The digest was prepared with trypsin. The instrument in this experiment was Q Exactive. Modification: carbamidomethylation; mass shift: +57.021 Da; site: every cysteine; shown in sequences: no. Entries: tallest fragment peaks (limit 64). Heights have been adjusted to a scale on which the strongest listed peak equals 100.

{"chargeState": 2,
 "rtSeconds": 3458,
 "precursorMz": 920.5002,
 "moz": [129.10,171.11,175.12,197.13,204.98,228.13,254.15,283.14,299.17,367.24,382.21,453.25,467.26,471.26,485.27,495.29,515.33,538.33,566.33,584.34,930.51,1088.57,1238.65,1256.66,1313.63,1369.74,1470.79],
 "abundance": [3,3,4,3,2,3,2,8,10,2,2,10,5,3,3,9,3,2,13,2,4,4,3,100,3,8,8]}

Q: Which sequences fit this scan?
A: AVGAATLPAGTGQTELQVR
Chance of being right: 0.99

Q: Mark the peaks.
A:
* 1256.66 = y12
* 566.33 = b7-H2O
* 299.17 = b4
* 453.25 = b6-H2O
* 1369.74 = y13
* 1470.79 = y14
* 1088.57 = y10
* 175.12 = y1
* 930.51 = y8
* 515.33 = y4
* 1238.65 = y12-H2O
* 228.13 = b3
* 471.26 = b6
* 171.11 = b2
* 584.34 = b7

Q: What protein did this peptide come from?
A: Phenylacetate-CoA ligase, putative (Pden_0054, A1AY27), residues 145 to 163.